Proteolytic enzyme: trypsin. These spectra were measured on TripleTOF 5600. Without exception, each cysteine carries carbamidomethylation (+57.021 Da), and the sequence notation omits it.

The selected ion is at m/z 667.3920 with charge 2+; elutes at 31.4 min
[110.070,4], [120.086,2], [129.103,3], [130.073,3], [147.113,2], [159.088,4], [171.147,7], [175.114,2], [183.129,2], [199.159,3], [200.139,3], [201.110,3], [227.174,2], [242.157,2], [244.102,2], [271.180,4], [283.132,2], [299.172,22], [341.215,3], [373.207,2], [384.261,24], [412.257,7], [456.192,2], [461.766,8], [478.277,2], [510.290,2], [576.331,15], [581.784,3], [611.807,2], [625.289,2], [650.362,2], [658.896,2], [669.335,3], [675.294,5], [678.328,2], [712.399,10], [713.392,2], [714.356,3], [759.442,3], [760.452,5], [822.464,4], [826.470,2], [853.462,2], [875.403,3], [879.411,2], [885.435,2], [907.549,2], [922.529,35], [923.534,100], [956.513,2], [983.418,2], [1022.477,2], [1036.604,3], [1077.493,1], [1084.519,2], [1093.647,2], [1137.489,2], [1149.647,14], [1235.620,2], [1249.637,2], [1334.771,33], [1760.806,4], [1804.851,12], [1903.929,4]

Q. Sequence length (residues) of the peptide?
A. Its length is 13 residues.

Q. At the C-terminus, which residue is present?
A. R (arginine).

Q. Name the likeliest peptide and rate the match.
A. LAGGIPIHPGFVR [0.99]

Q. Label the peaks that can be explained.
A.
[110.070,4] Imm-H, [120.086,2] unknown, [129.103,3] unknown, [130.073,3] unknown, [147.113,2] unknown, [159.088,4] unknown, [171.147,7] unknown, [175.114,2] unknown, [183.129,2] unknown, [199.159,3] unknown, [200.139,3] unknown, [201.110,3] unknown, [227.174,2] unknown, [242.157,2] unknown, [244.102,2] unknown, [271.180,4] unknown, [283.132,2] unknown, [299.172,22] b4, [341.215,3] unknown, [373.207,2] unknown, [384.261,24] a5, [412.257,7] b5, [456.192,2] unknown, [461.766,8] y8²⁺, [478.277,2] y4, [510.290,2] unknown, [576.331,15] unknown, [581.784,3] unknown, [611.807,2] unknown, [625.289,2] unknown, [650.362,2] unknown, [658.896,2] unknown, [669.335,3] unknown, [675.294,5] unknown, [678.328,2] unknown, [712.399,10] y6, [713.392,2] unknown, [714.356,3] unknown, [759.442,3] b8, [760.452,5] unknown, [822.464,4] unknown, [826.470,2] unknown, [853.462,2] unknown, [875.403,3] unknown, [879.411,2] unknown, [885.435,2] unknown, [907.549,2] unknown, [922.529,35] y8, [923.534,100] unknown, [956.513,2] unknown, [983.418,2] unknown, [1022.477,2] unknown, [1036.604,3] unknown, [1077.493,1] unknown, [1084.519,2] unknown, [1093.647,2] unknown, [1137.489,2] unknown, [1149.647,14] y11, [1235.620,2] unknown, [1249.637,2] unknown, [1334.771,33] unknown, [1760.806,4] unknown, [1804.851,12] unknown, [1903.929,4] unknown

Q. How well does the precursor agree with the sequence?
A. The calculated m/z equals 667.3906; accordingly, the error equals +2.1 ppm.

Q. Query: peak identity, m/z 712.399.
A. The peak at m/z 712.399 is y6: the last 6 residues (HPGFVR), charge 1+.

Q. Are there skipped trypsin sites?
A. Zero.

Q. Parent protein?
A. Carboxylesterase 15 (E6C27_scaffold82G001000, A0A5A7V9G7), residues 195 to 207.